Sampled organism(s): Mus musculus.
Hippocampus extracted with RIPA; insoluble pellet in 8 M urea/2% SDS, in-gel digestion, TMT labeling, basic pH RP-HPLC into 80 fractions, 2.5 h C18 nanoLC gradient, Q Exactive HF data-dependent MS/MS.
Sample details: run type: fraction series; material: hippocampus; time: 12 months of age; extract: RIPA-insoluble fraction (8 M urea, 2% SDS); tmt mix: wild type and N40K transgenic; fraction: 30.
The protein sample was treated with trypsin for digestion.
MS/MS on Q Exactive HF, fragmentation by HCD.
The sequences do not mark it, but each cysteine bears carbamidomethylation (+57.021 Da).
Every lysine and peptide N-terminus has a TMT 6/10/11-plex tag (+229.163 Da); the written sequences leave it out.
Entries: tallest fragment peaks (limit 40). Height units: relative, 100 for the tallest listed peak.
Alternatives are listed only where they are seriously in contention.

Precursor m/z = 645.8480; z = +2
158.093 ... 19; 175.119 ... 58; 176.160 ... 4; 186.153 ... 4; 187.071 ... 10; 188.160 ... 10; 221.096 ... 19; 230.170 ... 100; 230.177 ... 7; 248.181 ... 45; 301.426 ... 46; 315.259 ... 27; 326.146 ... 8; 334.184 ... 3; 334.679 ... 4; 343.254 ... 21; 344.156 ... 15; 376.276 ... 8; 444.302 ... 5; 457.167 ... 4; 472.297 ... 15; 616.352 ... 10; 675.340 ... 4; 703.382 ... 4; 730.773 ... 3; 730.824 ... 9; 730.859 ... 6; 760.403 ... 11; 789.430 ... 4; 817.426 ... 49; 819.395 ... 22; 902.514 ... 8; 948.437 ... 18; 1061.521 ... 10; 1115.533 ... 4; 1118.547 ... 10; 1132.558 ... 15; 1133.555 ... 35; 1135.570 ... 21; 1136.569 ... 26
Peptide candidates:
#1 LEGSSGGIGER [very strong]
Formula: C50[13C]4H92N15[15N]O20; Theoretical neutral mass: 1289.6778 Da; Precursor error: +2.8 ppm; Bonds covered: 7 of 10; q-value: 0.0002; Measured neutral mass: 1289.681 Da; Order not fixed by the main ion series: G3-S4, I8-E10
Annotated peaks: {"y1": 175.119, "y7": 675.340, "y9": 819.395, "y10": 948.437, "b1": 343.254, "b2": 472.297, "b4": 616.352, "b5": 703.382, "b6": 760.403, "b7": 817.426, "y1-NH3": 158.093, "y3-NH3": 344.156, "a1": 315.259, "a2": 444.302, "a7": 789.430, "cleaved tag": 230.170}